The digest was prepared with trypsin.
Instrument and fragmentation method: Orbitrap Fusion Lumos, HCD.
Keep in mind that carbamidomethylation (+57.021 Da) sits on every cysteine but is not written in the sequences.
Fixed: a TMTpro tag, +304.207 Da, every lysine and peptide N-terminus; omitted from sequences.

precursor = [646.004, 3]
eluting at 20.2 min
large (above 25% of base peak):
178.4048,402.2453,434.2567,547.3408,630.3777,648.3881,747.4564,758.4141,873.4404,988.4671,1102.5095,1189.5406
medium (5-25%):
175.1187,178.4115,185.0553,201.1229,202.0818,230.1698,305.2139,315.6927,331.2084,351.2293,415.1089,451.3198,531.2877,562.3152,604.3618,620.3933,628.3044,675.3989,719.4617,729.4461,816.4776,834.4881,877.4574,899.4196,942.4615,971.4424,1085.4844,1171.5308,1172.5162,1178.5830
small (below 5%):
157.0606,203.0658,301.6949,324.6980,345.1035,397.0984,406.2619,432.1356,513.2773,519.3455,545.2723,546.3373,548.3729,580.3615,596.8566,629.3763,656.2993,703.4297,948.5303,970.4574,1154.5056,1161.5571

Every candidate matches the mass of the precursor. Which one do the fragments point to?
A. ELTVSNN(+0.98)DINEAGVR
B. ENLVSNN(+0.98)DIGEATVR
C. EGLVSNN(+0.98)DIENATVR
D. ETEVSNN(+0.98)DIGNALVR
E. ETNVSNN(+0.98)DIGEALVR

Answer: A
How many b and y ions does each candidate match? 16 for A, 3 for B, 4 for C, 3 for D and 2 for E.

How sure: 0.99
Assignments: 175.1187 y1, 201.1229 internal TV, 202.0818 internal SN, 305.2139 intact tag, 331.2084 y3, 345.1035 internal NN(+0.98)D, 402.2453 y4, 406.2619 a1, 432.1356 internal SNN(+0.98)D, 434.2567 b1, 513.2773 y5-18, 519.3455 a2, 531.2877 y5, 547.3408 b2, 620.3933 a3, 628.3044 y6-17, 630.3777 b3-18, 648.3881 b3, 719.4617 a4, 729.4461 b4-18, 747.4564 b4, 758.4141 y7, 816.4776 b5-18, 834.4881 b5, 873.4404 y8, 948.5303 b6, 970.4574 y9-18, 971.4424 y9-17, 988.4671 y9, 1085.4844 y10-17, 1102.5095 y10, 1161.5571 b8-17, 1171.5308 y11-18, 1172.5162 y11-17, 1178.5830 b8, 1189.5406 y11